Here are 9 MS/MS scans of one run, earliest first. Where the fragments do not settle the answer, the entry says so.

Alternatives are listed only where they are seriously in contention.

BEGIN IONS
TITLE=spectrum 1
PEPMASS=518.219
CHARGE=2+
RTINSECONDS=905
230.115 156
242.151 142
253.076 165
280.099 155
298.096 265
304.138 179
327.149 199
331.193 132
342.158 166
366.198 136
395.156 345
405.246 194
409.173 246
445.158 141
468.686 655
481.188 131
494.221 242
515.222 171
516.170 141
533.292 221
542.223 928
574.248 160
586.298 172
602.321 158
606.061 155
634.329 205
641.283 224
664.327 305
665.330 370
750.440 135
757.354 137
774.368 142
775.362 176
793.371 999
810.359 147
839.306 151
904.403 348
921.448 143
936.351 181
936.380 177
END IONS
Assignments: 395.156 y3+, 542.223 y4+, 839.306 y6+, 936.380 y7+, 468.686 y7++, 494.221 b4+, 641.283 b5+
Call: VPC[Carbamidomethyl]HFPC[Trioxidation]K, strong, 85%
Mods: carbamidomethylation on C3 and trioxidation on C7; Chemical formula: C44H66N12O13S2; Share of listed intensity explained: 28%; Bonds covered: 4 of 7; Residues the ladder does not order: C3-H4, P6-K8

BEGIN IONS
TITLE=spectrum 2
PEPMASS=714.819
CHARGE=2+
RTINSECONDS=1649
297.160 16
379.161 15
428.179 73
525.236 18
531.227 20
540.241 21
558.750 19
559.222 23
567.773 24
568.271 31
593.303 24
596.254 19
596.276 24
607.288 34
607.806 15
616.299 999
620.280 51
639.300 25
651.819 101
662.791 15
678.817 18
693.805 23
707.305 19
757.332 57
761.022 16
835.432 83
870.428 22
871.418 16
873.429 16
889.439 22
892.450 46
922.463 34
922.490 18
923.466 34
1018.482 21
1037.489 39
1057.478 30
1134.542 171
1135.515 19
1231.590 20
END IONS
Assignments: 620.280 y5+, 757.332 y6+, 870.428 y7+, 558.750 y9++, 428.179 b4+, 559.222 b5+, 531.227 y4-H2O+
Call: [Delta:H(2)C(2)]-TANDMIHAENMR, weak, 40%

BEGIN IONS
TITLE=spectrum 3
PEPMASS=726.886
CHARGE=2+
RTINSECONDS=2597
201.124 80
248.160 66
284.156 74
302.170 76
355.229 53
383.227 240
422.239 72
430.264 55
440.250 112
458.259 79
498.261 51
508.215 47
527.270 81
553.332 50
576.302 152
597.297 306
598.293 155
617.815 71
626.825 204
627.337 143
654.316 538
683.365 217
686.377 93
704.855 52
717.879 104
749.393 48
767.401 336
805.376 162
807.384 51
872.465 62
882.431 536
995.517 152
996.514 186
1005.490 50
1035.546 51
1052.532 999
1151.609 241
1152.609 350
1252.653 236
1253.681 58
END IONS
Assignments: 248.160 y2+, 597.297 y5+, 654.316 y6+, 767.401 y7+, 882.431 y8+, 995.517 y9+, 498.261 y9++, 1052.532 y10+, 1151.609 y11+, 576.302 y11++, 1252.653 y12+, 626.825 y12++, 683.365 y13++, 201.124 b2+, 302.170 b3+, 458.259 b5+, 686.377 b7+, 749.393 y7-H2O+, 617.815 y12-H2O++, 284.156 b3-H2O+, 383.227 b4-H2O+, 440.250 b5-H2O+, 553.332 b6-H2O+, 430.264 a5+, 717.879 parent-H2O++, 996.514 y9+ 13C
Call: SLTVGLDLGPHDTK, very strong, 99%
Mods: none; Chemical formula: C63H105N17O22; Share of listed intensity explained: 79%; Bonds covered: 10 of 13; Residues the ladder does not order: P10-D12, T13-K14

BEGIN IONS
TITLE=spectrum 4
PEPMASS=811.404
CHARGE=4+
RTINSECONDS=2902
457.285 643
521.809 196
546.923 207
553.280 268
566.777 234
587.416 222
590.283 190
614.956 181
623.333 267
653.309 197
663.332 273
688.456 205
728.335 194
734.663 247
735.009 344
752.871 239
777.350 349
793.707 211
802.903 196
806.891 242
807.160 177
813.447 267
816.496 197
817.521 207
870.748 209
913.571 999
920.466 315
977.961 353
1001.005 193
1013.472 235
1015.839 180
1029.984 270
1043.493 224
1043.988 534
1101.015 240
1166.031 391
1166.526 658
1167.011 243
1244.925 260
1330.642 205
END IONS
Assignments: 587.416 y5+, 688.456 y6+, 913.571 y8+, 457.285 y8++, 521.809 y9++, 1330.642 b12+, 920.466 b17++, 977.961 b18++, 1043.493 b19++, 1101.015 b20++, 777.350 b21+++, 806.891 parent-H2O++++, 807.160 parent-NH3++++, 1043.988 b19++ 13C
Call: LSAETINHHQQAHTSLADMDEPQTLTLLK, strong, 90%
Mods: none; Chemical formula: C138H224N40O48S; Share of listed intensity explained: 43%; Bonds covered: 8 of 28; Residues the ladder does not order: L1-A12, H13-A17, P22-Q23, L25-K29

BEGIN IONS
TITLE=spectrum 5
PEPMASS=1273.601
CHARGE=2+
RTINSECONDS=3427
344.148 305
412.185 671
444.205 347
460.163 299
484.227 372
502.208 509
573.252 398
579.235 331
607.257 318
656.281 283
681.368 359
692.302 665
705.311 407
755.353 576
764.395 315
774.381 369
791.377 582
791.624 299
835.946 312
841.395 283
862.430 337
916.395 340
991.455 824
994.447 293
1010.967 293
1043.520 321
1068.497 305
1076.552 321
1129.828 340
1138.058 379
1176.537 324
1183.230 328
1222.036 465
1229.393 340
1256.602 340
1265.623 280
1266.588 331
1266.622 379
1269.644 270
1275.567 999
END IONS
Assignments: 681.368 y7+, 841.395 y8+, 692.302 b7+, 791.377 b8+, 991.455 b10+, 1176.537 b12+, 573.252 b6-H2O+
Call: IESSSSTVAEGQTLDLSC[Carbamidomethyl]VVAGQAH, strong, 90%
Mods: carbamidomethylation on C18; Chemical formula: C104H172N30O42S; Share of listed intensity explained: 22%; Bonds covered: 6 of 24; Residues the ladder does not order: I1-T7, A9-E10, G11-Q12, T13-S17, V19-H25

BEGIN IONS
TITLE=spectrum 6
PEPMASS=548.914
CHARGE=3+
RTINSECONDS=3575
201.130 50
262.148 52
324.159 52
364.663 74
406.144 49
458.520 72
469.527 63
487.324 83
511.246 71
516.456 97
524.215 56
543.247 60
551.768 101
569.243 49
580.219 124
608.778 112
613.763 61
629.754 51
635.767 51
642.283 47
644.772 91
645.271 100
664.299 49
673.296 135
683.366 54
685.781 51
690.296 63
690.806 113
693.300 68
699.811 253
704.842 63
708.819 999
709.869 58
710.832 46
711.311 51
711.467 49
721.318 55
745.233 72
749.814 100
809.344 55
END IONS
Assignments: nothing assigned
Call: unknown

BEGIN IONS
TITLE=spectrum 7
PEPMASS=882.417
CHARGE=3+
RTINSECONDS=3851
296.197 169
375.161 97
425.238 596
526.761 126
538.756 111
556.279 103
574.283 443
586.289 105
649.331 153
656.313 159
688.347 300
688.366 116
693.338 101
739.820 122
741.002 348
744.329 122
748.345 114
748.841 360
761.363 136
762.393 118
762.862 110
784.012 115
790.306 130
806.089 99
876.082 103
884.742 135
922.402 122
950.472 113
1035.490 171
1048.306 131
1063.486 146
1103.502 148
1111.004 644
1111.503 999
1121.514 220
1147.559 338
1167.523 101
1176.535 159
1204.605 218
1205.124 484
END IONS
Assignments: nothing assigned
Call: unknown

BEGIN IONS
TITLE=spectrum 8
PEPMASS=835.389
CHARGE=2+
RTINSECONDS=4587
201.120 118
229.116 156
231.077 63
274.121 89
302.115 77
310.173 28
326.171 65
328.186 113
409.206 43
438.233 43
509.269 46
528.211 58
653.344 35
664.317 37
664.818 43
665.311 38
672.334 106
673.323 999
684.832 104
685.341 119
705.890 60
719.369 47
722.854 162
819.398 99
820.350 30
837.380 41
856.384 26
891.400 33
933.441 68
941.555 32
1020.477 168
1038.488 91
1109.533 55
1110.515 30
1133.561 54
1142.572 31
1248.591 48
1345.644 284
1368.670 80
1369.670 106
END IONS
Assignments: 409.206 y3+, 1142.572 y10+, 1368.670 y12+, 684.832 y12++, 231.077 b2+, 302.115 b3+, 528.211 b5+, 856.384 b9+, 274.121 a3+, 1369.670 y12+ 13C
Call: [Delta:H(2)C(2)]-M[Oxidation]GAPESGLAEYLFDK, weak, 40%

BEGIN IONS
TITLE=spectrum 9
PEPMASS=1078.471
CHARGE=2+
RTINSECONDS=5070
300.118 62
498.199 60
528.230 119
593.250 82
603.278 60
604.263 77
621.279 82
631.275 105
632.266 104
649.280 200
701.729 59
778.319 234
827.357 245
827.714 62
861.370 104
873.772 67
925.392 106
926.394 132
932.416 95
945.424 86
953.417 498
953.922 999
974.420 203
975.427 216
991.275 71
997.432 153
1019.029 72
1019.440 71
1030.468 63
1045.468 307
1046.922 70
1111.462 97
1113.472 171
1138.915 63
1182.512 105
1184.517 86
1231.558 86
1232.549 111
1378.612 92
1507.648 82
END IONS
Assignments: 593.250 y5+, 827.357 y7+, 974.420 y8+, 1045.468 y9+, 1231.558 y10+, 1378.612 y11+, 1507.648 y12+, 953.417 y16++, 649.280 b6+, 778.319 b7+, 925.392 b8+, 1111.462 b9+, 1182.512 b10+, 631.275 b6-H2O+, 300.118 int SPD, 528.230 int PDSVE, 953.922 y16++ 13C, 975.427 y8+ 13C
Call: YSPDSVEFWAFSFDEMAK, strong, 90%
Mods: none; Chemical formula: C101H134N20O31S; Share of listed intensity explained: 67%; Bonds covered: 8 of 17; Residues the ladder does not order: Y1-S2, P3-V6, S12-F13, D14-K18

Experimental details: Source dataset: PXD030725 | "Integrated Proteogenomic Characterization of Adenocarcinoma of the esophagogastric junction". Derived from Homo sapiens. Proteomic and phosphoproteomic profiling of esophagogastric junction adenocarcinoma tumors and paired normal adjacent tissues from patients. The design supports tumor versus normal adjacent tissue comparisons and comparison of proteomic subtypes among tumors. Digestion of the proteins employed trypsin. Instrument used: autoflex.